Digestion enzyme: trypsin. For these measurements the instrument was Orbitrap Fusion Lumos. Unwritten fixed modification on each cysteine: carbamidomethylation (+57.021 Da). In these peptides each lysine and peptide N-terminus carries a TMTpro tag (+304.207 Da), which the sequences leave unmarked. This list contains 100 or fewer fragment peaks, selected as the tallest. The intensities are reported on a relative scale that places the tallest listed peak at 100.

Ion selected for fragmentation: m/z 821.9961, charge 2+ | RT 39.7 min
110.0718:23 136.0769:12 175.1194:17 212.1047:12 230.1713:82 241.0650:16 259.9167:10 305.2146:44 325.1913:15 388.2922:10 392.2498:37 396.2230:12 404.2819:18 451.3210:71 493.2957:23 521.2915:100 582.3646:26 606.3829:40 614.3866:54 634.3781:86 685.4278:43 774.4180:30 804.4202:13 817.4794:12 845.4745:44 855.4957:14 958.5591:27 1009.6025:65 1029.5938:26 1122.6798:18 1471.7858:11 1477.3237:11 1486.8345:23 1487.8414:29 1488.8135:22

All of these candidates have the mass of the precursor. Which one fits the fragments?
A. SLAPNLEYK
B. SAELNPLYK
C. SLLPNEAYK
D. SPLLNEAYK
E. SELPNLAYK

E. b and y ions matched: 4 for A, 4 for B, 6 for C, 7 for D and 11 for E.

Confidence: 0.90
Peak annotations: 451.3210 -> y(1)+; 614.3866 -> y(2)+; 685.4278 -> y(3)+; 1009.6025 -> y(6)+; 1122.6798 -> y(7)+; 392.2498 -> b(1)+; 521.2915 -> b(2)+; 634.3781 -> b(3)+; 845.4745 -> b(5)+; 958.5591 -> b(6)+; 1029.5938 -> b(7)+; 493.2957 -> a(2)+; 606.3829 -> a(3)+; 817.4794 -> a(5)+; 212.1047 -> int PN; 325.1913 -> int LPN; 396.2230 -> int PNLA; 136.0769 -> Imm-Y; 305.2146 -> tag ion